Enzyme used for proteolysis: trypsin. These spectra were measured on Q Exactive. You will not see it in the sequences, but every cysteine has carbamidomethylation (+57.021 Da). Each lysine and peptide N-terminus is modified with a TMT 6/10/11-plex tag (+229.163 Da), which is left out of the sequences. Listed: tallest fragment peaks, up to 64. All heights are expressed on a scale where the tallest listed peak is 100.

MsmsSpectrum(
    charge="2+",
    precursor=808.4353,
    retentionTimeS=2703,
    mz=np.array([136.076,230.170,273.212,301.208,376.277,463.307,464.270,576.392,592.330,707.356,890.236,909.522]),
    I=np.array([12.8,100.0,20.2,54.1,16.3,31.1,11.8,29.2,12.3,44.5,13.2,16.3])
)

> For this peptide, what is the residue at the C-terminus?
K, that is, lysine.

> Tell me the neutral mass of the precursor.
From (m/z − 1.00728) × 2 we get 1614.856 Da.

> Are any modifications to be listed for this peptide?
No modifications to list.

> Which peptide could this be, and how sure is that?
AYQDAFDISK
P(correct): 99%

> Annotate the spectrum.
136.08  imm. Y
230.17  cleaved tag
273.21  a1+
301.21  b1+
376.28  y1+
463.31  y2+
464.27  b2+
576.39  y3+
592.33  b3+
707.36  b4+
909.52  y6+

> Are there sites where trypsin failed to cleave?
No site was missed.